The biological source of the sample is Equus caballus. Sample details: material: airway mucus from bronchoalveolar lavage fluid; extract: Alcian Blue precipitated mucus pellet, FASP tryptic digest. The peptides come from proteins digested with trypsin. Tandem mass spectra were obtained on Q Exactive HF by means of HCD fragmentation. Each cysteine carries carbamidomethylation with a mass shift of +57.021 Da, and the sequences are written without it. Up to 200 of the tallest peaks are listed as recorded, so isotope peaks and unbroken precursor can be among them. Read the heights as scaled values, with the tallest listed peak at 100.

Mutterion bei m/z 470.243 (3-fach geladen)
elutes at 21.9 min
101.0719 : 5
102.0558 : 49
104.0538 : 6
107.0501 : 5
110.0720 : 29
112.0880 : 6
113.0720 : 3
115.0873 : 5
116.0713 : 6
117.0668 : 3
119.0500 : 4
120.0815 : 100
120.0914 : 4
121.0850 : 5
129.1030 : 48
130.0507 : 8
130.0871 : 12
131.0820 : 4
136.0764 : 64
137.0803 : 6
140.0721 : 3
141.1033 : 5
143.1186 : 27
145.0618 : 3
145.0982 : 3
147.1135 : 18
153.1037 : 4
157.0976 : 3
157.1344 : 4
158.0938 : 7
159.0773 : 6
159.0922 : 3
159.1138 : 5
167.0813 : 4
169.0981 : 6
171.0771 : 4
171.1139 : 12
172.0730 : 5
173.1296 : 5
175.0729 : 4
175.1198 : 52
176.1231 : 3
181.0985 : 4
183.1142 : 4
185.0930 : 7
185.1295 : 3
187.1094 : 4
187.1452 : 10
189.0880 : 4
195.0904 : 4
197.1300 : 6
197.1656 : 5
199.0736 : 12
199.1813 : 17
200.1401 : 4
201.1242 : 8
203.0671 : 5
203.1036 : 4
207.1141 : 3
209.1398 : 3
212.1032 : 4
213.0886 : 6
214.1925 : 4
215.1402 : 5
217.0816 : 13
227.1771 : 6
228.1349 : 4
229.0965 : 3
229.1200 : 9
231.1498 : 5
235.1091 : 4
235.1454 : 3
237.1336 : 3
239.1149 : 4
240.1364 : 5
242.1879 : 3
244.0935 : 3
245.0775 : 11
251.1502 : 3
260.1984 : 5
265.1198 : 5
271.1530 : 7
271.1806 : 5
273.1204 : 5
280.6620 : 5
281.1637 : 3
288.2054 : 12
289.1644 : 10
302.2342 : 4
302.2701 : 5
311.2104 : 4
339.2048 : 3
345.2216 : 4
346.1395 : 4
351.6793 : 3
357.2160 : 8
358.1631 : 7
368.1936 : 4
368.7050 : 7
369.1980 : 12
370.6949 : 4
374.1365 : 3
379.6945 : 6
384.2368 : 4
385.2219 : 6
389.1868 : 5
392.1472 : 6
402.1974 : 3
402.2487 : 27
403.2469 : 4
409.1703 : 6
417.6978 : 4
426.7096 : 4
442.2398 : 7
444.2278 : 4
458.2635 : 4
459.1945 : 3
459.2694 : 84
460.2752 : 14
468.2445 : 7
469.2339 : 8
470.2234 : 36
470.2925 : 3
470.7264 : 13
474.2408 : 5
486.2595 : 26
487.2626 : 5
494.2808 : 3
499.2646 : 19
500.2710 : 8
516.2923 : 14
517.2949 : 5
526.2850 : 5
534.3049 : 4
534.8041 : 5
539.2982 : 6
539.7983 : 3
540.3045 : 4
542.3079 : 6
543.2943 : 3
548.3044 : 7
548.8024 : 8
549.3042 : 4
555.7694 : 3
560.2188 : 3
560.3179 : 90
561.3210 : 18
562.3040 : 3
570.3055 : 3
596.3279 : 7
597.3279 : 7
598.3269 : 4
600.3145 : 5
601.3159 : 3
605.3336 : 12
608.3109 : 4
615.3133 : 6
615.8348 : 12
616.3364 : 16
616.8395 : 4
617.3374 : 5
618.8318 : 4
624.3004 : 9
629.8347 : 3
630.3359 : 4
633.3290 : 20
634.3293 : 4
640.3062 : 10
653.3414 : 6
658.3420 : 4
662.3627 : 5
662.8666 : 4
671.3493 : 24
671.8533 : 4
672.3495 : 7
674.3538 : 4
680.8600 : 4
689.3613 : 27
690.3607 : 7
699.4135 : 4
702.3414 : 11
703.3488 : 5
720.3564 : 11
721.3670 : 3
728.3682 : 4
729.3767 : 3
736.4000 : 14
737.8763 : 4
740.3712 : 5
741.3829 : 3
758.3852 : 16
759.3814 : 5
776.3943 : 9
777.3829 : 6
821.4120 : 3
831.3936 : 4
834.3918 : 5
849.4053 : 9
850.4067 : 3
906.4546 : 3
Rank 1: KLDEFSETGNIR, high
Calculated monoisotopic mass: 1407.6994 Da | Backbone bonds with an ion: 10 of 11 | Observed mass: 1407.707 Da | Stretches of unproven order: K1-L2
Identified fragments: 102.0558 [imm(E)], 112.0880 [imm(R-NH3)], 120.0815 [imm(F)], 121.0850 [imm(F) isotope], 131.0820 [int TG-CO], 158.0938 [y1-NH3], 159.0773 [int TG], 172.0730 [int GN], 175.1198 [y1], 176.1231 [y1 isotope], 189.0880 [int SE-CO], 199.0736 [int SE-H2O], 200.1401 [int NI-CO], 201.1242 [int LD-CO], 207.1141 [int FS-CO], 214.1925 [a2], 217.0816 [int SE], 228.1349 [int NI], 229.1200 [int LD], 235.1091 [int FS], 242.1879 [b2], 245.0775 [int DE], 271.1806 [y2-NH3], 273.1204 [int TGN], 280.6620 [y5++], 281.1637 [y5++ isotope], 288.2054 [y2], 339.2048 [b3-H2O], 351.6793 [b6-H2O++], 357.2160 [b3], 358.1631 [int LDE], 374.1365 [int DEF-H2O], 379.6945 [y7-H2O++], 384.2368 [y3-H2O], 385.2219 [y3-NH3], 392.1472 [int DEF], 402.2487 [y3], 442.2398 [y4-NH3], 458.2635 [a4], 459.2694 [y4], 460.2752 [y4 isotope], 468.2445 [b4-H2O], 486.2595 [b4], 487.2626 [b4 isotope], 542.3079 [y5-H2O], 543.2943 [y5-NH3], 560.3179 [y5], 561.3210 [y5 isotope], 605.3336 [a5], 615.3133 [b5-H2O], 633.3290 [b5], 634.3293 [b5 isotope], 671.3493 [y6-H2O], 672.3495 [y6-H2O isotope], 689.3613 [y6], 690.3607 [y6 isotope], 720.3564 [b6], 758.3852 [y7-H2O], 776.3943 [y7], 821.4120 [a7], 831.3936 [b7-H2O], 849.4053 [b7], 850.4067 [b7 isotope]